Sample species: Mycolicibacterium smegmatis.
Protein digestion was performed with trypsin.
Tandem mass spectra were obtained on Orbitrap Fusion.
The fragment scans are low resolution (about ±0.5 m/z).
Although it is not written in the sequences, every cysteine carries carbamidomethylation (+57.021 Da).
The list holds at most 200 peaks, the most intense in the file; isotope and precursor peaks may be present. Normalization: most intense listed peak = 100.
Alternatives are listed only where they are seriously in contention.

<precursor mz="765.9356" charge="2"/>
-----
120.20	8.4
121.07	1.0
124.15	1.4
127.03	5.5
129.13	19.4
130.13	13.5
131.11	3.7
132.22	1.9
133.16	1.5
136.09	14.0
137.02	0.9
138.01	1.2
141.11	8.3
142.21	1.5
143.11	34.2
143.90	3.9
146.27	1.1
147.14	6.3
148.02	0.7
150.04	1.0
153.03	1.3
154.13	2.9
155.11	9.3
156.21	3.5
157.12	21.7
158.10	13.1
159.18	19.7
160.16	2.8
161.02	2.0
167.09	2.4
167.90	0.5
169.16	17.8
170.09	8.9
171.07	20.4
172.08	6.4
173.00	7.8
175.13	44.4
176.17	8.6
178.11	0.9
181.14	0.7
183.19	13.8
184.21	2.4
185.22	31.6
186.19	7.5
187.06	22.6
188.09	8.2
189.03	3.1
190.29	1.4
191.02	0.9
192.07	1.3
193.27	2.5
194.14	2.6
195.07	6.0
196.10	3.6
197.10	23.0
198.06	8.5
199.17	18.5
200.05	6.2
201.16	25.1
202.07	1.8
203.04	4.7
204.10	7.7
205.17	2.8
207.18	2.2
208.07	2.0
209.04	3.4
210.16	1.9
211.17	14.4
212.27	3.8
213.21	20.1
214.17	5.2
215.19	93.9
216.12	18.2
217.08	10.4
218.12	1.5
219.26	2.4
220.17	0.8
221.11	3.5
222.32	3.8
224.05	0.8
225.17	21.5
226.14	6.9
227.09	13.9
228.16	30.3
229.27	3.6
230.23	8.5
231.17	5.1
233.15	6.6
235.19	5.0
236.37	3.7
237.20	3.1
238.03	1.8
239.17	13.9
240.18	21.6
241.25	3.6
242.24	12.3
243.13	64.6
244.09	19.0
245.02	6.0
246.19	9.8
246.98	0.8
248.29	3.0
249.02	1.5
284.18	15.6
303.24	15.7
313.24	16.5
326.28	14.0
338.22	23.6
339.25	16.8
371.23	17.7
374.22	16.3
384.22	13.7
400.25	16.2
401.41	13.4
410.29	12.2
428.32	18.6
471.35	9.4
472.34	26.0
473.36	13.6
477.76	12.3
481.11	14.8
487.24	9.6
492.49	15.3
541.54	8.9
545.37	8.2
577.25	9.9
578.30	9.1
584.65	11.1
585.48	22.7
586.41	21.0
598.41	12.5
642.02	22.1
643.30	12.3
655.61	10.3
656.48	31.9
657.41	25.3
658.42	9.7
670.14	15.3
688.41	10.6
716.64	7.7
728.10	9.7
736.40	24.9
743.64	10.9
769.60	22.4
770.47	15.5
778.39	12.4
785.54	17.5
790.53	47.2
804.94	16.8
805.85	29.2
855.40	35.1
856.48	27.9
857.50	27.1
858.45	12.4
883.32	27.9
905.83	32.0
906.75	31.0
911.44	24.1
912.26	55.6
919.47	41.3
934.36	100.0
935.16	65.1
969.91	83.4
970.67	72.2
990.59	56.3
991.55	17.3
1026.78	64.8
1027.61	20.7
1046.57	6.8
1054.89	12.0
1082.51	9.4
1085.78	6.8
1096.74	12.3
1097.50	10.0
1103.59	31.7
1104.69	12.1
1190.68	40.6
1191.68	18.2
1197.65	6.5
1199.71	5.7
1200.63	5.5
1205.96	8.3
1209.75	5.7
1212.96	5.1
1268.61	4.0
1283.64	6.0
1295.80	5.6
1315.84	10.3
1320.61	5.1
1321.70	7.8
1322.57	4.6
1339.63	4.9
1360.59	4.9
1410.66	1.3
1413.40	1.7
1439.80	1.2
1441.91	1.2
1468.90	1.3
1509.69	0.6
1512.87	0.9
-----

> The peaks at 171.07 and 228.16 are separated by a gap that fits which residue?
Gap: 57.09 | Match: glycine (G) | Residue mass: 57.02

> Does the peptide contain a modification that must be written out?
No, nothing to report.

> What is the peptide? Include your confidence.
GIGLSLAEGFVLAGAR
Confidence: confident

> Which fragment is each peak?
y10: 990.59
y8: 790.53
y1: 175.13
y9: 919.47
y12: 1190.68
a2: 143.11
y11: 1103.59
b3: 228.16
y1-H2O: 157.12
y6: 586.41
b2: 171.07
b5: 428.32
y12 M+1: 1191.68
y10 M+1: 991.55
a4: 313.24
y4: 374.22
a5: 400.25
y3: 303.24
b5-H2O: 410.29
y11 M+1: 1104.69
y2: 246.19
y5: 487.24
imm F: 120.20
b2-NH3: 154.13

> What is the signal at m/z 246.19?
m/z 246.19 is identified as y2, representing the last 2 residues (AR), charge 1+.

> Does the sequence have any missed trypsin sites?
No.

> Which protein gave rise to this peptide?
Dehydrogenase/reductase SDR family protein member 4 (MSMEG_1740, A0QT73), residues 25 to 40.

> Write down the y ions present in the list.
y1, y2, y3, y4, y5, y6, y8, y9, y10, y11 and y12.